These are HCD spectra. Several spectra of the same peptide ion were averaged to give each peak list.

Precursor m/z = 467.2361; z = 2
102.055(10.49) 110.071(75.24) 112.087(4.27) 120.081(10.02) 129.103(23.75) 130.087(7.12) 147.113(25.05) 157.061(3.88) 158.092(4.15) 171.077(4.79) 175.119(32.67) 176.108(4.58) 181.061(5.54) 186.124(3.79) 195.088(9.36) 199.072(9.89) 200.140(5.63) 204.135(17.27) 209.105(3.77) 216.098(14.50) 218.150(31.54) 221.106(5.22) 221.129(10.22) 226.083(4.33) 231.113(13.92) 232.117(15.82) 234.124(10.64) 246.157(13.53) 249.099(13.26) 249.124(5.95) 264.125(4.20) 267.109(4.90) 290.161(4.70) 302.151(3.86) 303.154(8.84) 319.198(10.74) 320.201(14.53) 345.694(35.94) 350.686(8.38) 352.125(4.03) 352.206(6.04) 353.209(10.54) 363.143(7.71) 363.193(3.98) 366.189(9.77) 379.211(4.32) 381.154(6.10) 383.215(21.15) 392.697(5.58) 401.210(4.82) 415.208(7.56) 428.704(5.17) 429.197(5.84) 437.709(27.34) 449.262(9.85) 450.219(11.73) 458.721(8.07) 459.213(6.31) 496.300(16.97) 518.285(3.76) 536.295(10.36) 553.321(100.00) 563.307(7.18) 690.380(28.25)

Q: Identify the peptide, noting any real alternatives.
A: NEHGLHAR
Estimated probability: 85%
Other possibilities: none in contention

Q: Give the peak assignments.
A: 102.06 is immonium E, 110.07 is immonium H, 112.09 is immonium R-NH3, 158.09 is y1-NH3, 175.12 is y1, 195.09 is internal HG, 209.11 is internal HA, 216.10 is a2, 226.08 is b2-H2O, 246.16 is y2, 249.10 is internal EH-H2O, 267.11 is internal EH, 345.69 is y6++, 363.14 is b3-H2O, 366.19 is y3-NH3, 379.21 is internal GLHA, 381.15 is b3, 383.22 is y3, 401.21 is y7-H2O++, 458.72 is p-NH3++, 496.30 is y4, 536.30 is y5-NH3, 553.32 is y5, 690.38 is y6

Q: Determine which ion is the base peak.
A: The m/z 553.321 peak is y5, meaning the last 5 residues (GLHAR), charge 1+.

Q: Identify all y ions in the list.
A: y1, y2, y3, y4, y5 and y6.